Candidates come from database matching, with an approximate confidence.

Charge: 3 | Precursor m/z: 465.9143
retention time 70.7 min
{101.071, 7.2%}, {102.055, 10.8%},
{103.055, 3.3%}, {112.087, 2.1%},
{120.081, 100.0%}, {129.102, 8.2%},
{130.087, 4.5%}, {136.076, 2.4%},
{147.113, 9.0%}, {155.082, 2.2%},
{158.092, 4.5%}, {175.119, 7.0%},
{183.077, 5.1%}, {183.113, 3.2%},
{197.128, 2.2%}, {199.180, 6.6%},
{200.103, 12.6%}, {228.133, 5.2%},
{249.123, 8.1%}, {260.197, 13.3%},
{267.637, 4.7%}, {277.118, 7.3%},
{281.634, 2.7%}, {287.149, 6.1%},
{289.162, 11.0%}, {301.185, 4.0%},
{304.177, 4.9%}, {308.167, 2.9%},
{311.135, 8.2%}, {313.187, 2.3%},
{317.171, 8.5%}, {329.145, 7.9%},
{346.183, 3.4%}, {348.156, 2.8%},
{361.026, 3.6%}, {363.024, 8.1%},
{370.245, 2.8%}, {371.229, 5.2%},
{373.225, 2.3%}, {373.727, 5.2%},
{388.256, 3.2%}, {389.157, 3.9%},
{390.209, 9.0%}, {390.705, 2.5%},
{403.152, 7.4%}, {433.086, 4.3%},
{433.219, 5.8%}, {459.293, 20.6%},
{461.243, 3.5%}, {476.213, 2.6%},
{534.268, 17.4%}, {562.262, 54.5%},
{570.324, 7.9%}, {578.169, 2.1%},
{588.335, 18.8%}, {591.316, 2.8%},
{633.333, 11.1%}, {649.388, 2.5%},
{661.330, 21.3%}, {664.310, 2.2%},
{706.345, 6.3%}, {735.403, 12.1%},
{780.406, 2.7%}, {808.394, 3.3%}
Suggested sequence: FREEVFEAQLK
Conf.: 99%
Chemical formula: C64H98N16O19
Theoretical neutral mass: 1394.7194 Da
Precursor mass error: +1.2 ppm
Explained intensity: 74%
Bonds covered: 9 of 10
Measured neutral mass: 1394.721 Da
Residues the ladder does not order: F1-R2
Annotated peaks: imm(F) 120.081 | b4 562.262 | b5 661.330 | y4 459.293 | y5 588.335 | a4 534.268 | y2 260.197 | int(AQ) 200.103 | y6 735.403 | a5 633.333 | imm(E) 102.055 | y1 147.113 | int(EAQ-H2O) 311.135 | y1-H2O 129.102 | int(FE-CO) 249.123 | y5-H2O 570.324 | int(EAQ) 329.145 | int(FE) 277.118 | imm(Q) 101.071 | b2-NH3 287.149 | b3 433.219 | y3-NH3 371.229 | b2 304.177 | y1-NH3 130.087 | b6 808.394 | y3 388.256 | y3-H2O 370.245 | int(FEA) 348.156 | b4++ 281.634 | a6 780.406 | int(FEAQ) 476.213 | int(AQL) 313.187 | imm(R-NH3) 112.087

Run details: Source organism: Chlamydomonas reinhardtii. Experimental condition: strain: 21gr (CC-1690, mt+); genotype: wild type; material: cilia. Digestion: trypsin. Fragment spectra were generated by HCD and measured on Q Exactive HF.